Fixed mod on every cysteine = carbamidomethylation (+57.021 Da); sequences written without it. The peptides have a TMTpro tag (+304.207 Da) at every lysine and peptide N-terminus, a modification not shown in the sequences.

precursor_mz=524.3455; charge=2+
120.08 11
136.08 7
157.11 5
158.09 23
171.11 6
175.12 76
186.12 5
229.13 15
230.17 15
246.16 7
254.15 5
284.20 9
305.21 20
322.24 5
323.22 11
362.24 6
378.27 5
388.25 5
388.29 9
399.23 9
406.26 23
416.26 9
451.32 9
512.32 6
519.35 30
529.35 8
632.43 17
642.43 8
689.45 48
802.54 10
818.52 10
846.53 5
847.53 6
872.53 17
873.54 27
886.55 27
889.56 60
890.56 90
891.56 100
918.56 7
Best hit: TLIGLAR 30%; else TILGIAR 30%; else TILGLAR 30%
Observed mass: 1046.676 Da
Annotation for the first candidate:
y1	175.12
b4	689.45
b2	519.35
y1-NH3	158.09
b1	406.26
tag ion	305.21
b3	632.43
y2-NH3	229.13
b5	802.54
y4-NH3	399.23
y4	416.26
int(LIG)	284.20
y5	529.35
y6	642.43
y2	246.16
y5-NH3	512.32
y1-H2O	157.11
a1	378.27

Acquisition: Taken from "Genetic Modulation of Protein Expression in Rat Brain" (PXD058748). Taxon: Rattus norvegicus. Conditions of this sample: material: whole brain. Digestion: trypsin. Data were collected with HCD fragmentation on Orbitrap Fusion.